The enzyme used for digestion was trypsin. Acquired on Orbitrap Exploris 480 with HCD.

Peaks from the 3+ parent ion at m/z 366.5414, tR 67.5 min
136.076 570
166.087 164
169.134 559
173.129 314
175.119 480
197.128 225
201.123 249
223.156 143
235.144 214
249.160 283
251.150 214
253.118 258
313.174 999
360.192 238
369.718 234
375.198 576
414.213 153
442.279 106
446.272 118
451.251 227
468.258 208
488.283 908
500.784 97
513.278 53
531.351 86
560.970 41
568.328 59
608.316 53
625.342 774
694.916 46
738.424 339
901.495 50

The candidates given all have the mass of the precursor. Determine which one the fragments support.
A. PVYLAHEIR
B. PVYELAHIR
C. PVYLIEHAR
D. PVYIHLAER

Option D. Match counts for b and y ions: 10 for A, 8 for B, 10 for C and 12 for D.

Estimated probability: 99%
Fragment annotation: 136.076 -> imm. Y, 169.134 -> a2, 175.119 -> y1, 197.128 -> b2, 223.156 -> internal IH-CO, 251.150 -> internal IH, 313.174 -> y5²⁺, 360.192 -> b3, 369.718 -> y6²⁺, 375.198 -> y3, 414.213 -> internal YIH, 451.251 -> y7²⁺, 488.283 -> y4, 500.784 -> y8²⁺, 608.316 -> y5-NH3, 625.342 -> y5, 738.424 -> y6, 901.495 -> y7